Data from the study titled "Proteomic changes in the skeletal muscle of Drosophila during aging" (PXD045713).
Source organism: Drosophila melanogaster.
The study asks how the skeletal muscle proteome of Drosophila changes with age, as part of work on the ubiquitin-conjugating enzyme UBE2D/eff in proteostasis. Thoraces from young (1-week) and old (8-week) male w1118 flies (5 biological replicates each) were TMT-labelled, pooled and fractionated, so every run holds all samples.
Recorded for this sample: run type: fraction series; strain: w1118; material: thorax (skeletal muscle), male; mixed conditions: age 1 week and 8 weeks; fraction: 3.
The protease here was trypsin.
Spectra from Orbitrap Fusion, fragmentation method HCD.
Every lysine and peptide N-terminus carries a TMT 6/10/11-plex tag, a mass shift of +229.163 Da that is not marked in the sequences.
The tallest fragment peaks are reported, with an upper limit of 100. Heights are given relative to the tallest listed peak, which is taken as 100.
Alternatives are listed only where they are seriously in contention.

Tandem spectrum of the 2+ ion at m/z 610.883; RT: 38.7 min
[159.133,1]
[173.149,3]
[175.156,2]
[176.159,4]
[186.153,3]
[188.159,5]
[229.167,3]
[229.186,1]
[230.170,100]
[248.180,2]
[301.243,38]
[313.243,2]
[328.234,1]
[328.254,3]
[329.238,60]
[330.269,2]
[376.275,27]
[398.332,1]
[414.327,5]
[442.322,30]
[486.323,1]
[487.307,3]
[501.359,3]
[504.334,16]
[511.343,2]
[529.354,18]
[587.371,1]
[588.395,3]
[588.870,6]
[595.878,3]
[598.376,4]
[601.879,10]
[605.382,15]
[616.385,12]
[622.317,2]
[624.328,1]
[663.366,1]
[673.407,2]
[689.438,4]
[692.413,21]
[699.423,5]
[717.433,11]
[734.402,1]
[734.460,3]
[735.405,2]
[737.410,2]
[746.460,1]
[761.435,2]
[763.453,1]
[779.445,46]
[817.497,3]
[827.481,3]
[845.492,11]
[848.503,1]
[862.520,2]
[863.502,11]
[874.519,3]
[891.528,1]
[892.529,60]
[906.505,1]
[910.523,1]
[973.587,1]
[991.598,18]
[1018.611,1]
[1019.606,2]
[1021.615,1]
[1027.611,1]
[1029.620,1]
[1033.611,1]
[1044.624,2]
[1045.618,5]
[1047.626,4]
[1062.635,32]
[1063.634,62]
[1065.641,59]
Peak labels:
376.275 y1 +K
504.334 y2 +Q
605.382 y3 +T
692.413 y4 +S
779.445 y5 +S
892.529 y6 +L
329.238 b1 +V
442.322 b2 +L
529.354 b3 +S
616.385 b4 +S
717.433 b5 +T
845.492 b6 +Q
486.323 y2-H2O
487.307 y2-NH3
587.371 y3-H2O
761.435 y5-H2O
874.519 y6-H2O
511.343 b3-H2O
598.376 b4-H2O
699.423 b5-H2O
827.481 b6-H2O
301.243 a1
414.327 a2
501.359 a3
588.395 a4
689.438 a5
817.497 a6
601.879 p-H2O 2+
230.170 tag ion
Interpretation: VLSSTQK
Match probability: 99%
Chemical formula: C48[13C]8H99N11[15N]2O16
Explained intensity: 66%
Bonds covered: 6 of 6
Taxon: Drosophila melanogaster
Precursor neutral mass: 1219.751 Da